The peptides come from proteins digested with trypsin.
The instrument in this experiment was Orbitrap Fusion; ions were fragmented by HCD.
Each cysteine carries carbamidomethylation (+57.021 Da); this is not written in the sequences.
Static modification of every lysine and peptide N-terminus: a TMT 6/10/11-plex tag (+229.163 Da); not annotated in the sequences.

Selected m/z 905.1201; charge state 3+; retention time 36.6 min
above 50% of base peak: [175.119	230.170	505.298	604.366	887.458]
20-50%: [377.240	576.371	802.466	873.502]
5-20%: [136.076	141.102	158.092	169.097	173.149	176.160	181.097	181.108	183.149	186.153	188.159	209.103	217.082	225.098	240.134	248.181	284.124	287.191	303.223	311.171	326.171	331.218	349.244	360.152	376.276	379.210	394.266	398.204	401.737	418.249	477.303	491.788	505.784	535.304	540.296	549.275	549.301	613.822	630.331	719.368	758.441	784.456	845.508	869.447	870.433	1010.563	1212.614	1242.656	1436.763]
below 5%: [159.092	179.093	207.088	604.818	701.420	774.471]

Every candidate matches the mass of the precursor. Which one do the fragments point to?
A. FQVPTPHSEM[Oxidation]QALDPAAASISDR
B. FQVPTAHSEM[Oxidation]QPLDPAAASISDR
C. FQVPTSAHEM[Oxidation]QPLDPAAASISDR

B, which is FQVPTAHSEM[Oxidation]QPLDPAAASISDR. How many b and y ions does each candidate match? 9 for A, 14 for B and 11 for C.

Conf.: 99%
Matched peaks: internal-PA-CO = 141.10; y1-NH3 = 158.09; internal-PA = 169.10; y1 = 175.12; internal-AH-CO = 181.11; internal-HS-H2O = 207.09; internal-AH = 209.10; internal-SE = 217.08; internal-HS = 225.10; intact tag = 230.17; internal-PAA = 240.13; internal-DPA = 284.12; internal-PAAA = 311.17; internal-PLD = 326.17; a1 = 349.24; y3-NH3 = 360.15; b1 = 377.24; internal-PAAAS = 398.20; a2 = 477.30; b2 = 505.30; b7^2+ = 505.78; b8-H2O^2+ = 540.30; b8^2+ = 549.30; a3 = 576.37; b3 = 604.37; b9-H2O^2+ = 604.82; b9^2+ = 613.82; b4 = 701.42; y7 = 719.37; a5 = 774.47; b5-H2O = 784.46; b5 = 802.47; a6 = 845.51; y9-H2O = 869.45; y9-NH3 = 870.43; b6 = 873.50; y9 = 887.46; b7 = 1010.56; y12 = 1212.61